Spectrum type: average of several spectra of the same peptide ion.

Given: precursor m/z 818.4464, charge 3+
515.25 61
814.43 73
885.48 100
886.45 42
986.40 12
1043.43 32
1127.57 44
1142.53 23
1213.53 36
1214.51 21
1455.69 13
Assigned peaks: 515.25 is y5; 814.43 is y8; 885.48 is y9; 1127.57 is y11; 986.40 is b10; 1043.43 is b11; 1142.53 is b12; 1213.53 is b13; 1455.69 is b15; 886.45 is y9 13C; 1214.51 is b13 13C
Leading candidate: LGASTVEAQEGVAIEIAEAVVGALR
P(correct): 90%
Mods: none
Chemical formula: C106H181N29O37
Matched intensity: 100%
Order not shown by the fragments: L1-E10, E18-V20, V21-R25

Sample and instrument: Taxonomy: Zea mays. The experiment used HCD for fragmentation. Fragment m/z values are accurate only to about 0.5.